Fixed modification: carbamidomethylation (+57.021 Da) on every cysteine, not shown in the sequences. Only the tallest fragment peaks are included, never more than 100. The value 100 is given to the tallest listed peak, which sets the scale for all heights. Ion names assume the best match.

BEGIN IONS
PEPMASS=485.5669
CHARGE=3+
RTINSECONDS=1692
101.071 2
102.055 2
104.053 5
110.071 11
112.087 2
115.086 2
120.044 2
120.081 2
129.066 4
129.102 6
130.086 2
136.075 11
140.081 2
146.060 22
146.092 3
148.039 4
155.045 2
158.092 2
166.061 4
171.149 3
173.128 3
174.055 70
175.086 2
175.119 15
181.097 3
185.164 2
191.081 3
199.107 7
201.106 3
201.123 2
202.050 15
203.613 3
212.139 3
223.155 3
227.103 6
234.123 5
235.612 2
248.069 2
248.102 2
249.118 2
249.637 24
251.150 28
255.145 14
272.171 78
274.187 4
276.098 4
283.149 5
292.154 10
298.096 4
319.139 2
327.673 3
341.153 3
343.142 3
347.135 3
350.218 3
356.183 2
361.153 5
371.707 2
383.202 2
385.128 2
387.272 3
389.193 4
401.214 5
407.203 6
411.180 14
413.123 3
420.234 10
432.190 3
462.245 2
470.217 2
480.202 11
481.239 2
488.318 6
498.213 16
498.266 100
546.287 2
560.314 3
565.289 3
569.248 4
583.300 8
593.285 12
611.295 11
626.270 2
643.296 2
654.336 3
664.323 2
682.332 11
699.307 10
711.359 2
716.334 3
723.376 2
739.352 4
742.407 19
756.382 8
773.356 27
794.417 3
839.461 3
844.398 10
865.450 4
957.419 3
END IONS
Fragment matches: {"498.266": "y4+", "272.171": "y2+", "251.150": "b2+", "773.356": "y6+", "249.637": "y4++", "498.213": "b4+", "175.119": "y1+", "411.180": "b3+", "255.145": "y2-NH3+", "593.285": "b5-H2O+", "480.202": "b4-H2O+", "110.071": "H immonium", "611.295": "b5+", "682.332": "b6+", "699.307": "y5-NH3+", "844.398": "y7+", "583.300": "a5+", "199.107": "int PE-CO", "227.103": "int PE", "401.214": "y3+", "361.153": "int CSI", "739.352": "b7+", "276.098": "int GW[Dioxidation]", "129.066": "int AG", "298.096": "int HC", "343.142": "int CSI-H2O", "347.135": "int AGW[Dioxidation]", "432.190": "int CSIA", "223.155": "a2+", "716.334": "y5+", "957.419": "b8+", "654.336": "a6+", "173.128": "int SI-CO", "481.239": "y4-NH3+", "201.123": "int SI", "102.055": "E immonium", "248.102": "int GW[Dioxidation]-CO", "248.069": "int CS", "158.092": "y1-NH3+", "101.071": "int AG-CO", "383.202": "y3-H2O+", "711.359": "a7+", "112.087": "R-NH3 immonium", "385.128": "int HCS", "470.217": "a4+", "664.323": "b6-H2O+"}
Potential peptides: {"LHCSIAGW[Dioxidation]PEPR": "90%"}
Theoretical neutral mass: 1453.6772 Da
Backbone bonds with an ion: 10 of 11
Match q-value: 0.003
Taxon: Homo sapiens

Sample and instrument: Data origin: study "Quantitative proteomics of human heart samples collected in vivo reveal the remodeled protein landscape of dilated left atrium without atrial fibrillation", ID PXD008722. Organism(s): Homo sapiens. Conditions of this sample: material: right atrium biopsy; clinical group: mitral valve regurgitation; fraction: 10. Peptides were produced with trypsin as the protease. Fragmentation: HCD; instrument: Q Exactive.